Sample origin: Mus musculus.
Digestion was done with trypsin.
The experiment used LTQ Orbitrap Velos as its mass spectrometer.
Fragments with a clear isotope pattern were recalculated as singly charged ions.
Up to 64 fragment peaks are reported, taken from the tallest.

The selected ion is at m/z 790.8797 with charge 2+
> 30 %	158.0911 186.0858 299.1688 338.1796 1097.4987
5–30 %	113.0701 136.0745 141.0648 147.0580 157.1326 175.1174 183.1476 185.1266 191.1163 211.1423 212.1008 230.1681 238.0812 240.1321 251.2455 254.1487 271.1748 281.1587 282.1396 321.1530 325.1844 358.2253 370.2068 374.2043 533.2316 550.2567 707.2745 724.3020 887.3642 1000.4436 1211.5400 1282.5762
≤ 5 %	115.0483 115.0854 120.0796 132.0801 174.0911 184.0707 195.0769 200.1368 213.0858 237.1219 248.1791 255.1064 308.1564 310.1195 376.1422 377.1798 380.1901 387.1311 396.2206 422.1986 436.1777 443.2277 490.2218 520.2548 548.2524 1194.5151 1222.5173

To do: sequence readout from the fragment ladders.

Neutral precursor mass: 1579.745 Da, from m/z 790.8797 at charge 2+.

In the y series, reading runs from the C-terminus and begins at water plus a proton (19.018):
y1 175.1174: +156.0996 = R
y2 338.1796: +163.0622 = Y
y4 550.2567: +212.0771 = a gap consistent with D + P
y5 724.3020: +174.0453 = C(+71.04)
y6 887.3642: +163.0622 = Y
y7 1000.4436: +113.0794 = L/I
y8 1097.4987: +97.0551 = P
y9 1211.5400: +114.0413 = N
y10 1282.5762: +71.0362 = A
Remaining mass between the last y ion and MH+: 298.18 = a stretch that the mass alone does not identify

The b ladder begins at 1.007 (a proton) and is read from the N-terminus:
b2 186.0858: +185.0785 = a gap consistent with A + N, or G + Q
b3 299.1688: +113.0830 = L/I
b4 370.2068: +71.0380 = A

The steps fix <185.0785>LANPLYC(pam)<212.0771>YR, where a mass stands for residues that they leave open. Any L could be I.

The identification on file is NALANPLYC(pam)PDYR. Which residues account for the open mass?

185.0785 Da is NA, whose residues add up to 185.080.
212.0771 Da is PD, whose residues add up to 212.080.
Calculated mass 1579.745 Da; observed 1579.745 Da.

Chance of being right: 0.99
What each peak is: 338.1796 y2, 158.0911 a2, 186.0858 b2, 1097.4987 y8, 299.1688 b3, 887.3642 y6, 1282.5762 y10, 724.3020 y5, 1211.5400 y9, 550.2567 y4, 175.1174 y1, 282.1396 b3-NH3, 211.1423 internal-PL, 183.1476 internal-PL-CO, 533.2316 y4-NH3, 1000.4436 y7, 185.1266 internal-AL, 136.0745 Y immonium, 374.2043 internal-PLY, 321.1530 y2-NH3, 325.1844 internal-NPL, 157.1326 internal-AL-CO, 281.1587 b3-H2O, 271.1748 a3, 707.2745 y5-NH3, 370.2068 b4, 212.1008 internal-NP, 387.1311 internal-C(pam)PD, 213.0858 internal-PD, 396.2206 internal-LANP, 436.1777 y3-NH3, 1194.5151 y9-NH3, 548.2524 internal-PLYC(pam)